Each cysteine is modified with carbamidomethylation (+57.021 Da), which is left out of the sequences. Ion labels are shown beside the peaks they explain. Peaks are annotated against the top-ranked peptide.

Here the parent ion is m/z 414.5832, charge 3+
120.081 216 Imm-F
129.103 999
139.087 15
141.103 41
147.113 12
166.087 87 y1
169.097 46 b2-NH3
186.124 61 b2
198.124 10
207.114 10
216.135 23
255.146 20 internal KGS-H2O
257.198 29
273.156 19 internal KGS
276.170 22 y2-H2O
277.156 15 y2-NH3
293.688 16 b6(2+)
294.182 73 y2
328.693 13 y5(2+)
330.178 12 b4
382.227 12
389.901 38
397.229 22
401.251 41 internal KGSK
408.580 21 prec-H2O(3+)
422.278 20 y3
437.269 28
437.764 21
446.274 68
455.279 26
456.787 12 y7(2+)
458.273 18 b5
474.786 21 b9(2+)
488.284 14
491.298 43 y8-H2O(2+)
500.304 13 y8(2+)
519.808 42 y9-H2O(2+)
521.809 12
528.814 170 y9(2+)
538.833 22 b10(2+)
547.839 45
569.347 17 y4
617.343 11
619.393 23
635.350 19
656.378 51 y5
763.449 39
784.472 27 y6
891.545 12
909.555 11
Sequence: GKGSKKSFKKF, probability 99%
Chemical formula: C58H96N16O14
Calculated mass: 1240.7292 Da
Precursor error: -1.1 ppm
Intensity explained: 42%
Cleavages seen: 9 of 10
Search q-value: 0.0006
Taxon: Trichoplusia ni
Observed mass: 1240.728 Da
Peptide ends: one end was not made by the enzyme

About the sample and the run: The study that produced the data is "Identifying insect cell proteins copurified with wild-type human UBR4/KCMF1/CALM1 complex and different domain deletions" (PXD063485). The sample comes from Trichoplusia ni. The sample: strain: High Five cells; material: purified recombinant human UBR4/KCMF1/CALM1 complex with copurified insect proteins; extract: HisTrap affinity and size-exclusion purification. Digestion was done with Asp-N. The measurements used Orbitrap Exploris 480 as the mass spectrometer and HCD for fragmentation.